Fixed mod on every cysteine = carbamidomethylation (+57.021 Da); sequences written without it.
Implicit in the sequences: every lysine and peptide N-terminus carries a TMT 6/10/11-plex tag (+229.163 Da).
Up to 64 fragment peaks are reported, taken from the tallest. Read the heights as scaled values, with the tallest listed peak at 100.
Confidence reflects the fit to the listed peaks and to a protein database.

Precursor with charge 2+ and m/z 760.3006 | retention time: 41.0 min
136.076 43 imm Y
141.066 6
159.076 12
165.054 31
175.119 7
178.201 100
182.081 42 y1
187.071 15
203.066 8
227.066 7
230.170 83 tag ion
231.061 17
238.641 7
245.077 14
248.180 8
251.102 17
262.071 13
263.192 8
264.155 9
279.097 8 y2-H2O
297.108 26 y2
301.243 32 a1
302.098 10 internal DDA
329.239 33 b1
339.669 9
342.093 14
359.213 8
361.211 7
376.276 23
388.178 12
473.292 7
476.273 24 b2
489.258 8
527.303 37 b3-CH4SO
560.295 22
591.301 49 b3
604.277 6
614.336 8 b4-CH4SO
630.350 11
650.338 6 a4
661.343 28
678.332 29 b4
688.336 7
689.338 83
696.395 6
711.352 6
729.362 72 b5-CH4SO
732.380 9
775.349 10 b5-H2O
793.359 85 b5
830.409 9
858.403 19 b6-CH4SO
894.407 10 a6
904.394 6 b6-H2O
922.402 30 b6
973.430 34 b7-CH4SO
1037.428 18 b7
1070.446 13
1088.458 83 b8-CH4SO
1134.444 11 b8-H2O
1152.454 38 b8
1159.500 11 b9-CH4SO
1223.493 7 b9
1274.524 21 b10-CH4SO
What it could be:
1. VM(+15.99)DSDEDDADY: high, 99%
Elemental formula: C58[13C]4H91N12[15N]O29S; Theoretical neutral mass: 1518.5871 Da; Share of listed intensity explained: 61%; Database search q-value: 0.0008; Protein match: Programmed cell death protein 5 (Pdcd5, P56812); Species: Mus musculus; Residues whose order the peaks leave open: none

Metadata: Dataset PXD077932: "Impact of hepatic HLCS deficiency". The biological material was derived from Mus musculus. Conditions of this sample: run type: fraction series; material: liver; genotype: Hlcs floxed; time: 24 h fasted; tmt mix: eGFP-injected control and iCre-injected Hlcs liver knockout; fraction: 24. Peptides were produced with trypsin as the protease. Instrument = Orbitrap Fusion Lumos; fragmentation = HCD.